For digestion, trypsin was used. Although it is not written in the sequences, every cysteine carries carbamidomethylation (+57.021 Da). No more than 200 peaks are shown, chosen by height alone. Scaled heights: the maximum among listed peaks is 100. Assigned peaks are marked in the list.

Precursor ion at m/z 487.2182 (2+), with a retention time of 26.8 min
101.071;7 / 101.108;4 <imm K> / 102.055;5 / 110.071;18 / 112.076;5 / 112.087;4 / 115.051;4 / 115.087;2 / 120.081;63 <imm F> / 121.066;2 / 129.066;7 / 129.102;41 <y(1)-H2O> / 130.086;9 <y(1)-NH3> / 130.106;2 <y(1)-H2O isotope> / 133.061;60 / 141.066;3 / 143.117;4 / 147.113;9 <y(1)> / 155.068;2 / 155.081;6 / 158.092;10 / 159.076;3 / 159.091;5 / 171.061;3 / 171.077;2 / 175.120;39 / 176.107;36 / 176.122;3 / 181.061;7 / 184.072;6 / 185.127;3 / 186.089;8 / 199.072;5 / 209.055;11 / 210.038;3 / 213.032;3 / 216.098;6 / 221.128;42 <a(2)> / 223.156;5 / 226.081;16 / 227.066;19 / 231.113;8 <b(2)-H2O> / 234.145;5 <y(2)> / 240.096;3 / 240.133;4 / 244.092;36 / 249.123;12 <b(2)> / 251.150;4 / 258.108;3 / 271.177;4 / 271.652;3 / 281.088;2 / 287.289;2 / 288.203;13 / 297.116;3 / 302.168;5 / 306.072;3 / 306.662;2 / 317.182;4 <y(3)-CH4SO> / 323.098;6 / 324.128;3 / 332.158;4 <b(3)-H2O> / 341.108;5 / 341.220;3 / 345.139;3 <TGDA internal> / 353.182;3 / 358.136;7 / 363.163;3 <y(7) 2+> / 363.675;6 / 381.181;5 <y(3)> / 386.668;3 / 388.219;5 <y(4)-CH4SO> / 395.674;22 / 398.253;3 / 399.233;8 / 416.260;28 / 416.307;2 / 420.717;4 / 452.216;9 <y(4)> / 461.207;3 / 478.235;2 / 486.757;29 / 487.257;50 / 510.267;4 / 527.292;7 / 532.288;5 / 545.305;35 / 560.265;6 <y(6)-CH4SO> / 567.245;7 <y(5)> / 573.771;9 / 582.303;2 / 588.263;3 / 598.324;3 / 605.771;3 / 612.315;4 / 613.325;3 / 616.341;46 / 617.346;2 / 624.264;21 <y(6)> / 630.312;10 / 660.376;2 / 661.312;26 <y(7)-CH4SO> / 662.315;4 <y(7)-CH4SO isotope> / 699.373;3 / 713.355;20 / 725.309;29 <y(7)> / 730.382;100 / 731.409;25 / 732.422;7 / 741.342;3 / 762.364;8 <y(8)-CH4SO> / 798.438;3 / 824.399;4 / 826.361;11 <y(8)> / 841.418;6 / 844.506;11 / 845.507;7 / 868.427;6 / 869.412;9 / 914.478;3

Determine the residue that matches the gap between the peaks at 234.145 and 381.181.
For a gap of 147.036, the match is methionine (M) with oxidation, with residue mass 147.035.

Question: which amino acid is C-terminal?
K (lysine).

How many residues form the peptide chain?
The peptide has 9 residues.

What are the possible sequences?
FTTGDAM(+15.99)SK
Probability correct: 99%
Likely interfering peptide: DQNAEQIR, charge 2, m/z 487.24; its peaks: 175.120 = y(1), 244.092 = b(2), 288.203 = y(2), 358.136 = b(3), 416.260 = y(3), 545.305 = y(4), 616.341 = y(5), 730.382 = y(6)